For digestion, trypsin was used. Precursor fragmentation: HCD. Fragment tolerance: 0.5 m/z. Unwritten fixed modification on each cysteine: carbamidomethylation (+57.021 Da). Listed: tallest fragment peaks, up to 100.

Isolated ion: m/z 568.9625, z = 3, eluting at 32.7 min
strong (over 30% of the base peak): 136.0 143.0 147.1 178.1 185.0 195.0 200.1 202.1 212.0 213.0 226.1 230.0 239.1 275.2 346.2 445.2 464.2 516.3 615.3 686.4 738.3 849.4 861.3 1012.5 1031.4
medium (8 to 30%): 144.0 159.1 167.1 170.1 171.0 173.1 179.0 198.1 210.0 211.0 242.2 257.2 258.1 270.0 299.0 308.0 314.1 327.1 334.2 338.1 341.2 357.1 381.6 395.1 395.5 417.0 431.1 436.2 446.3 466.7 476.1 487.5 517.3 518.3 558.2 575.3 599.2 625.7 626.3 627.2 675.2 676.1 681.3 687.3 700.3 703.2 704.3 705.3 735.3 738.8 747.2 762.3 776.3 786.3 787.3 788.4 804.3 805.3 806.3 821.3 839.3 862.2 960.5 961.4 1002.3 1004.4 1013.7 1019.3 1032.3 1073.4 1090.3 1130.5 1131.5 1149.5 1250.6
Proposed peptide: DNPQTHYYAVAVAKK (99%)
Modified residues: none
Cleavages seen: 13 of 14
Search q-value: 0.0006
Measured neutral mass: 1703.866 Da
Peak identities: imm(Y) 136.0, y1+ 147.1, a2+ 202.1, b2-H2O+ 212.0, b2-NH3+ 213.0, b2+ 230.0, y2-H2O+ 257.2, y2+ 275.2, b3+ 327.1, y3+ 346.2, y4+ 445.2, y5+ 516.3, y5+ isotope 517.3, y10++ 575.3, y6+ 615.3, y11++ 625.7, b6-H2O+ 675.2, y7+ 686.4, y7+ isotope 687.3, y13++ 738.3, y8+ 849.4, y9+ 1012.5, y9+ isotope 1013.7, b8+ 1019.3, b9+ 1090.3, y10+ 1149.5, y11+ 1250.6